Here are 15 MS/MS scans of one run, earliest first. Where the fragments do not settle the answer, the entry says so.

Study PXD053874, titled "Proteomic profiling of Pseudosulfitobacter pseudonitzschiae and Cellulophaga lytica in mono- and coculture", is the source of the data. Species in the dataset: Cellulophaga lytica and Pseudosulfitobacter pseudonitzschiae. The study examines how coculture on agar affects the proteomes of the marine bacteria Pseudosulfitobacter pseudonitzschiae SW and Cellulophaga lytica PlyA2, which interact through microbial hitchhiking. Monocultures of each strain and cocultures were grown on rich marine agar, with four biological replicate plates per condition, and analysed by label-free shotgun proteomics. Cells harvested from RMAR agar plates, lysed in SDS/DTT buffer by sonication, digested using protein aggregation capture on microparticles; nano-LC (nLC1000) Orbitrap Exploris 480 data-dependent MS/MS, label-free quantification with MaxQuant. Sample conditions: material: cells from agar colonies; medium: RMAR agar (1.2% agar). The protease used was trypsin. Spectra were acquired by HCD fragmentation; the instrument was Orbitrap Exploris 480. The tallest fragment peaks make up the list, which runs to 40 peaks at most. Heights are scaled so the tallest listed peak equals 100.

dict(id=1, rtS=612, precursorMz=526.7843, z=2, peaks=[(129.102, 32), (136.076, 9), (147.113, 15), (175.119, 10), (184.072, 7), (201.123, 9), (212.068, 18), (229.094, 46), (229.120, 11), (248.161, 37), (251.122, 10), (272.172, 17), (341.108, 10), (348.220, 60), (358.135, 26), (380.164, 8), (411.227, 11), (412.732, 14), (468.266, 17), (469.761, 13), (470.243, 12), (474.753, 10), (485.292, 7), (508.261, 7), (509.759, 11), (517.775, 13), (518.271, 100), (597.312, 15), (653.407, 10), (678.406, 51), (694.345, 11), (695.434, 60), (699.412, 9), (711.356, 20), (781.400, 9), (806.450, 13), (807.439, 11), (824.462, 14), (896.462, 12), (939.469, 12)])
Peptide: NNEPIGRPR
Estimated confidence: 99%
Runners-up: n/a
Mods: none | Molecular formula: C43H73N17O14 | Calculated mass: 1051.5523 Da | Specificity: one end was not made by the enzyme | Stretches of unproven order: P4-I5, G6-R7
Peak identities:
precursor-NH3^2: 518.271
y6^2: 348.220
y6: 695.434
y6-NH3: 678.406
b2: 229.094
b3: 358.135
b2-NH3: 212.068
y4-NH3: 468.266
y2: 272.172
y7: 824.462
y8^2: 469.761
y7-H2O: 806.450
precursor-H2O^2: 517.775
y7-NH3: 807.439
b3-NH3: 341.108
y1: 175.119
b7: 781.400
y4: 485.292

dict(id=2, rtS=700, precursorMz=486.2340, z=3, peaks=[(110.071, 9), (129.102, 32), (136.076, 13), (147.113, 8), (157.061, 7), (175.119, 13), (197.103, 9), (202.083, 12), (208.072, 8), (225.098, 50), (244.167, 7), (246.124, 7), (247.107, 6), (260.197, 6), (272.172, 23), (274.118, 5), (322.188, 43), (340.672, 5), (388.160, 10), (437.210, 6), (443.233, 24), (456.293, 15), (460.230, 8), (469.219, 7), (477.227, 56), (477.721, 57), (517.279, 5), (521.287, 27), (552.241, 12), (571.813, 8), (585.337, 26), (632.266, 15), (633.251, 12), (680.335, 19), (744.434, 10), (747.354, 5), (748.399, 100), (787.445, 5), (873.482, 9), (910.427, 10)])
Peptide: SDNTKYTEDNIR with an M+1 precursor
Estimated confidence: 60%
Runners-up: n/a
Peak identities:
b11-H2O^2: 632.266
y1: 175.119
imm. Y: 136.076
y7: 910.427
y6: 747.354
y4: 517.279

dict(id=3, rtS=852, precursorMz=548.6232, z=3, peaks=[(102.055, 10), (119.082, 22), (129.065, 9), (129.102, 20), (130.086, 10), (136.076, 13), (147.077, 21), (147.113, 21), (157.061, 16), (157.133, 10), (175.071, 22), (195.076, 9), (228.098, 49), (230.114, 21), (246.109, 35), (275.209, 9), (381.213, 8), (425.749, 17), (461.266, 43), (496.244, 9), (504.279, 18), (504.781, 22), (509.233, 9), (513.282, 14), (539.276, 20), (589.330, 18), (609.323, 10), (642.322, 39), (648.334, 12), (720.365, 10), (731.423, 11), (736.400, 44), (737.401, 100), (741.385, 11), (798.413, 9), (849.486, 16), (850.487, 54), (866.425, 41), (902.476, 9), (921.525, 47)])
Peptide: DRLQEVGNNIDKNK with an M+1 precursor
Estimated confidence: 90%
Runners-up: n/a
Mods: none | Molecular formula: C67H115N23O25 | Calculated mass: 1641.8434 Da | Stretches of unproven order: D1-Q4, N8-I10, D11-N13
Peak identities:
b5: 642.322
y1: 147.113
y1-H2O: 129.102
y4: 504.279
b4: 513.282
b6: 741.385
imm. E: 102.055
y1-NH3: 130.086
y8: 902.476
b7: 798.413

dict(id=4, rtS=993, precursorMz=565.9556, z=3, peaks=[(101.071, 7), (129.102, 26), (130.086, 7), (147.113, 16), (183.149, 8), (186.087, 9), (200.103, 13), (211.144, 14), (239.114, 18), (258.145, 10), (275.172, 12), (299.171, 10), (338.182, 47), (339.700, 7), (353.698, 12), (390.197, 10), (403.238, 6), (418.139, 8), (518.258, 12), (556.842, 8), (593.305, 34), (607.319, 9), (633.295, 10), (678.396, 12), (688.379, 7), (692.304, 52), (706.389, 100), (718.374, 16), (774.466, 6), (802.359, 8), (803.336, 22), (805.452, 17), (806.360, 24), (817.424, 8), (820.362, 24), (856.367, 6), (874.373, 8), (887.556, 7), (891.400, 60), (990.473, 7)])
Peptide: THVPTGLVAQC[+71.0371]QDQK
Estimated confidence: 90%
Runners-up: n/a
Peak identities:
b7: 706.389
y7: 891.400
y5: 692.304
b3: 338.182
b6: 593.305
y1-H2O: 129.102
y6: 820.362
y6-NH3: 803.336
b2: 239.114
b8: 805.452
y1: 147.113
int AQ: 200.103
a7: 678.396
y2: 275.172
b7^2: 353.698
y4: 518.258
int VAQ: 299.171
y2-NH3: 258.145
y3: 390.197
int C[+71.0371]QD: 418.139
y6-H2O: 802.359
y7-NH3: 874.373
b7-H2O: 688.379
imm. Q: 101.071
y1-NH3: 130.086
y8: 990.473

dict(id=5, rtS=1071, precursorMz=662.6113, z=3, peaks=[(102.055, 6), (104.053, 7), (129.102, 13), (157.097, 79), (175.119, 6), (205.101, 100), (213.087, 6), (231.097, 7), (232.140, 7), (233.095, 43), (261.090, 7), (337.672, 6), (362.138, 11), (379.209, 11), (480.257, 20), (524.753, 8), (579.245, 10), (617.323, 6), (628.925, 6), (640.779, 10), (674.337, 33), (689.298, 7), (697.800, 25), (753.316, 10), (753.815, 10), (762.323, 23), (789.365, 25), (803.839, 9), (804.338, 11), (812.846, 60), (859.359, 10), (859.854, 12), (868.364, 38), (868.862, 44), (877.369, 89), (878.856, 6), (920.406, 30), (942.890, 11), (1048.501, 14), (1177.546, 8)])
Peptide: TMETENCEKMDGHTFGR
Estimated confidence: 90%
Runners-up: n/a
Peak identities:
a2: 205.101
y15^2: 877.369
y14^2: 812.846
y15-NH3^2: 868.862
b2: 233.095
y15-H2O^2: 868.364
y6: 674.337
y8: 920.406
y12^2: 697.800
y7: 789.365
y13^2: 762.323
y4: 480.257
y9: 1048.501
y14-NH3^2: 804.338
b3: 362.138
y3: 379.209
y16^2: 942.890
y13-NH3^2: 753.815
y13-H2O^2: 753.316
y11^2: 640.779
y14-H2O^2: 803.839
y9^2: 524.753
y10: 1177.546
imm. M: 104.053
y2: 232.140
int ME: 261.090
int ET: 231.097
y1: 175.119
y16^3: 628.925
y6^2: 337.672
int ET-H2O: 213.087
imm. E: 102.055

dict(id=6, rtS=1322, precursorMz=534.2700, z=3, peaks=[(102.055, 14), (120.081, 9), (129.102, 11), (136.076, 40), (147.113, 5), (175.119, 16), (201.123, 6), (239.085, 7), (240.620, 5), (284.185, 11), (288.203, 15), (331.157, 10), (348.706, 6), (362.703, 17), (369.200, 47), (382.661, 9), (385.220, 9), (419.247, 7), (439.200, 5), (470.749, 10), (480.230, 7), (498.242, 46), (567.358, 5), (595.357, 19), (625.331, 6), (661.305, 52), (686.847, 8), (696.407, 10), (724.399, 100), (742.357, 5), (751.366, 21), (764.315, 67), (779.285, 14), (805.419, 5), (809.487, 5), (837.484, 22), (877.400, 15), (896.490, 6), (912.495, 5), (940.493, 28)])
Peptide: VERPLELCYEGHR
Estimated confidence: 90%
Runners-up: n/a
Peak identities:
b6: 724.399
y6: 764.315
y5: 661.305
y3: 369.200
y4: 498.242
imm. Y: 136.076
b8: 940.493
b7: 837.484
y12^2: 751.366
b5: 595.357
b6^2: 362.703
y1: 175.119
y7: 877.400
imm. E: 102.055
y5^2: 331.157
b8^2: 470.749
a6: 696.407
y6^2: 382.661
b3: 385.220
y11^2: 686.847
b7^2: 419.247
y4-H2O: 480.230
a2: 201.123
y12-H2O^2: 742.357
y4-H2O^2: 240.620
a8: 912.495
a7: 809.487
y7^2: 439.200
a5: 567.358

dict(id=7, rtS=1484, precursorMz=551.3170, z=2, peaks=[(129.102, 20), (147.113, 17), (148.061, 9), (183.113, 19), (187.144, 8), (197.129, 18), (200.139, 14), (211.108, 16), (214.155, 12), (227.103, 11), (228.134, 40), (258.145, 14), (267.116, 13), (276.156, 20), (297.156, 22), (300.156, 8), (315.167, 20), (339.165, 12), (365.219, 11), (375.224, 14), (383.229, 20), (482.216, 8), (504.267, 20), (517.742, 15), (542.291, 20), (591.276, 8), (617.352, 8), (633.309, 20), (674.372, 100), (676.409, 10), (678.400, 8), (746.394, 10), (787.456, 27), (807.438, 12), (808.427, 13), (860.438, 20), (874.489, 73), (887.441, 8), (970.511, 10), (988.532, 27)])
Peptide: LNSIGLEVEK
Estimated confidence: 90%
Runners-up: n/a
Mods: none | Molecular formula: C48H84N12O17 | Calculated mass: 1100.6077 Da | Specificity: one end was not made by the enzyme | Stretches of unproven order: none
Peak identities:
y6: 674.372
y8: 874.489
b2: 228.134
y7: 787.456
y9: 988.532
b3-H2O: 297.156
y4: 504.267
y2: 276.156
b3: 315.167
y1-H2O: 129.102
y1: 147.113
b2-NH3: 211.108
y2-H2O: 258.145
a2: 200.139
y3: 375.224
y5: 617.352
int GLE: 300.156

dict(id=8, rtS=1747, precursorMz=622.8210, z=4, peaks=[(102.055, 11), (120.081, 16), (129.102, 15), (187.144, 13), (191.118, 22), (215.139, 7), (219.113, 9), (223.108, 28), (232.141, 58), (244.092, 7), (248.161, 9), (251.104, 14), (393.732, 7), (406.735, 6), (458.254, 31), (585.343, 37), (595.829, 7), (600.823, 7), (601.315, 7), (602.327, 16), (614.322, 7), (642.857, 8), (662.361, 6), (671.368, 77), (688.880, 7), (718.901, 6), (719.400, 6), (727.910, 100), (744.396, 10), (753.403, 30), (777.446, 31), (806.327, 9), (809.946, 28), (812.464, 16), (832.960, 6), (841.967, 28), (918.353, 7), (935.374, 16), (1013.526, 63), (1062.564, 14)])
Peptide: AFNEDTQEVIGDWGPRPSKLTK
Estimated confidence: 90%
Runners-up: n/a
Mods: none | Molecular formula: C110H170N30O36 | Calculated mass: 2487.2394 Da | Specificity: one end was not made by the enzyme | Stretches of unproven order: A1-F2, N3-Q7, W13-L20, T21-K22
Peak identities:
y13^2: 727.910
y12^2: 671.368
y10^2: 585.343
y14^2: 777.446
y15^2: 841.967
a2: 191.118
imm. F: 120.081
b8: 935.374
y1-H2O: 129.102
int LT-CO: 187.144
imm. E: 102.055
y2: 248.161
b2: 219.113
b7: 806.327
y11^2: 642.857
b8-NH3: 918.353
int NE: 244.092
int LT: 215.139
y12-H2O^2: 662.361
y13-NH3^2: 719.400
y13-H2O^2: 718.901
y15-H2O^2: 832.960

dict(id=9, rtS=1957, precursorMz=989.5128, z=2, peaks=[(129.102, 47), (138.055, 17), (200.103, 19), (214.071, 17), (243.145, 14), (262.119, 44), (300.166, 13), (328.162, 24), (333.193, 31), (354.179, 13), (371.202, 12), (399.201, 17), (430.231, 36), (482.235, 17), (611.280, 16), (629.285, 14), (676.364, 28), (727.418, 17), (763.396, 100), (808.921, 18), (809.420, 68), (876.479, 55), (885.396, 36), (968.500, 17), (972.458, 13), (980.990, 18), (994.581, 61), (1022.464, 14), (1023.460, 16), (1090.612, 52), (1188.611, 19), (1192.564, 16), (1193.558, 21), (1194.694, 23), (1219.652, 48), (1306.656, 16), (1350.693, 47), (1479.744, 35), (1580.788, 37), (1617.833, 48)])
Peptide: GFGVPTLIAVHPENDPEGK with an M+1 precursor
Estimated confidence: 85%
Runners-up: n/a
Mods: none | Molecular formula: C89H137N23O28 | Calculated mass: 1976.0003 Da | Stretches of unproven order: G1-G3, P5-I8, A9-V10, P12-D15, P16-K19
Peak identities:
y15^2 M+1: 809.420
y1-H2O: 129.102
b3: 262.119
y4: 430.231
y8: 885.396
y11 M+1: 1193.558
y15^2: 808.921
y9 M+1: 1023.460
y11: 1192.564
y9: 1022.464

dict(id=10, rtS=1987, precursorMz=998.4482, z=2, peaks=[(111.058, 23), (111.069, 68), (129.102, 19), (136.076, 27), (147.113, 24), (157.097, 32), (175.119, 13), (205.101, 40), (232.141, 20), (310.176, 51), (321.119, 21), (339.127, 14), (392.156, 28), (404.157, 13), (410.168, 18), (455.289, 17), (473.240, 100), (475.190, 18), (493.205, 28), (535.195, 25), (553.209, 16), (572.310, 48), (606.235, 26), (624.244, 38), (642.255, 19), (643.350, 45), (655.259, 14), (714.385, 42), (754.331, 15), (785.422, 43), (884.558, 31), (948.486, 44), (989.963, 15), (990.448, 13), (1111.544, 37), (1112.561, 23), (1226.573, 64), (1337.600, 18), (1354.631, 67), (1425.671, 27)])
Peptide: TMN(-nh3)GPSAQDYYAAAVYYK
Estimated confidence: 45%
Runners-up: n/a
Peak identities:
y3: 473.240
y11: 1354.631
y10: 1226.573
y2: 310.176
y4: 572.310
y5: 643.350
y8: 948.486
y7: 785.422
y6: 714.385
a2: 205.101
b7-H2O: 624.244
y9: 1111.544
imm. Y: 136.076
y12: 1425.671
y1: 147.113
b7: 642.255
y1-H2O: 129.102
y11-NH3: 1337.600
b6-H2O: 553.209

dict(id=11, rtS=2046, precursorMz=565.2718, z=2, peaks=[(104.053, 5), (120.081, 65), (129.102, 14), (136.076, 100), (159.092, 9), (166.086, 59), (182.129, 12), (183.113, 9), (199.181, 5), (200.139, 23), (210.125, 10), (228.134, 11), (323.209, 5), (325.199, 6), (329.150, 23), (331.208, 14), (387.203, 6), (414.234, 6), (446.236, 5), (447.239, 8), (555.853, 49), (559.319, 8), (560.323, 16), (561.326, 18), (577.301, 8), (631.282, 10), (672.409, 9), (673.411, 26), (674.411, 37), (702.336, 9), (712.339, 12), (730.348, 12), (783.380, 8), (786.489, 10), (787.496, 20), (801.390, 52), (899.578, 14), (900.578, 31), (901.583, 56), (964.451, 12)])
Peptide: GGSWKDVAYF
Estimated confidence: 80%
Runners-up: n/a
Peak identities:
imm. Y: 136.076
imm. F: 120.081
y1: 166.086
b8: 801.390
y2: 329.150
b7: 730.348
b7-H2O: 712.339
b9: 964.451
b6: 631.282
imm. W: 159.092
b8-H2O: 783.380
int KDVA: 414.234

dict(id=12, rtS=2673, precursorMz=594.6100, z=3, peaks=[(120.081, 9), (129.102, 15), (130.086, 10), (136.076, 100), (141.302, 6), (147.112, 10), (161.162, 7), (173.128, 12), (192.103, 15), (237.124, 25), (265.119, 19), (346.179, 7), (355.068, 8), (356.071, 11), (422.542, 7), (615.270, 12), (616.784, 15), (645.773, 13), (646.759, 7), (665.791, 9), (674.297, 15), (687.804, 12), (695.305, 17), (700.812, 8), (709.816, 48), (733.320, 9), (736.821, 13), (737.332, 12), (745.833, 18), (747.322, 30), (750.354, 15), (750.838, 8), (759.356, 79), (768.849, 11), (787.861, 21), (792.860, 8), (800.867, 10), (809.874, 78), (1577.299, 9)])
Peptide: YTVADMITGFGVAEAAK with a calcium ion in place of two protons (+37.947 Da); the site is not settled
Estimated confidence: 40%
Runners-up: n/a
Peak identities:
imm. Y: 136.076
y15^2: 759.356
y16^2: 809.874
y14^2: 709.816
a2: 237.124
b2: 265.119
y1-H2O: 129.102
y13^2: 674.297
y12^2: 616.784
y16-H2O^2: 800.867
y1: 147.112
y1-NH3: 130.086
y13-NH3^2: 665.791
imm. F: 120.081
y15-NH3^2: 750.838
y14-H2O^2: 700.812
b3-H2O: 346.179

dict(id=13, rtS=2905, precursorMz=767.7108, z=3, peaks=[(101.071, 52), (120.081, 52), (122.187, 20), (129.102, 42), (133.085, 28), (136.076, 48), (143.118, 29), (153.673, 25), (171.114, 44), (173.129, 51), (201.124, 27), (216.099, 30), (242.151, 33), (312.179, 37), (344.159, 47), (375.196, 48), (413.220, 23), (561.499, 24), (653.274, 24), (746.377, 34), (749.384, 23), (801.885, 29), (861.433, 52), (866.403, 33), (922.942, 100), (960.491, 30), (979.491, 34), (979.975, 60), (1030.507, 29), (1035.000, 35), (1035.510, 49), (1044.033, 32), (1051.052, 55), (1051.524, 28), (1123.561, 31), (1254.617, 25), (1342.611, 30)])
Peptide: TNQIIEFLAQADDANFIGNGK with a sodium ion in place of a proton (+21.982 Da); the site is not settled
Estimated confidence: 40%
Runners-up: n/a
Peak identities:
y17^2: 922.942
imm. F: 120.081
imm. Q: 101.071
y19-NH3^2 M+1: 1035.510
y4: 375.196
b3: 344.159
y1-H2O: 129.102
y19-NH3^2: 1035.000
y18^2: 979.491
y16^2: 866.403
b2: 216.099
y13: 1342.611
y15^2: 801.885
y7: 749.384

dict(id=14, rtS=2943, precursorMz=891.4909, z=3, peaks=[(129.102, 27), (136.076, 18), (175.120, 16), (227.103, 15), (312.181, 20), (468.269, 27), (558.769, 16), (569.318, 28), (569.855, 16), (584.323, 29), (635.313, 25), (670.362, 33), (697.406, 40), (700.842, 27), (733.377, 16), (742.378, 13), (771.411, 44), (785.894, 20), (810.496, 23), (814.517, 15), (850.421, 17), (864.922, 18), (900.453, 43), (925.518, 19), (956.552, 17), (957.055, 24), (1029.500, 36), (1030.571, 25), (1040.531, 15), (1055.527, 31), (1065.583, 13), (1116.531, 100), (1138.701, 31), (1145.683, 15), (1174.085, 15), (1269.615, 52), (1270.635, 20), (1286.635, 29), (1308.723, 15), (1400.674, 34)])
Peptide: SMGGPALFPTFSILDPQVITSIPKR
Estimated confidence: 60%
Runners-up: n/a
Peak identities:
y10: 1138.701
y17^2 M+1: 957.055
y17^2: 956.552
y10^2: 569.855
y1: 175.120
y7: 814.517

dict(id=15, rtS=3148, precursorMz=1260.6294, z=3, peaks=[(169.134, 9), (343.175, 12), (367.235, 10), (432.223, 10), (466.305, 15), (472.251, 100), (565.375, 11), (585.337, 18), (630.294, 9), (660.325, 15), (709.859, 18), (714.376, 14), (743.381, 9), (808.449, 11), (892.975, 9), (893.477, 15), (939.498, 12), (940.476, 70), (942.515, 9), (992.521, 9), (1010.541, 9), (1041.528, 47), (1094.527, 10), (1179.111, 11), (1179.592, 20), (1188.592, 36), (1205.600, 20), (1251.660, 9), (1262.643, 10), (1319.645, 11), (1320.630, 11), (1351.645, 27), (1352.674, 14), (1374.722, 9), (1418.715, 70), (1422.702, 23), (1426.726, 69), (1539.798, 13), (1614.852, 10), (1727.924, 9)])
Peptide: KGVAMFQQDSINVPVLGVVEN(deam)MAYFTPEELPNNK
Estimated confidence: 80%
Runners-up: KGVAMFQQDSINVPVLGVVENMAYFTPEELPNNK with an M+1 precursor (confidence 10%)
Peak identities, taking the likeliest candidate:
y4: 472.251
b13: 1418.715
y8: 940.476
y9: 1041.528
y10: 1188.592
y11: 1351.645
y12: 1422.702
b11: 1205.600
b22^2: 1179.592
b13^2: 709.859
y5: 585.337
b12^2: 660.325
int PVLGV: 466.305
b17^2 M+1: 893.477
y6: 714.376
int PVLGVV: 565.375
b12: 1319.645
int PVLG: 367.235
b15: 1614.852
b17^2: 892.975
b16: 1727.924
b18^2: 942.515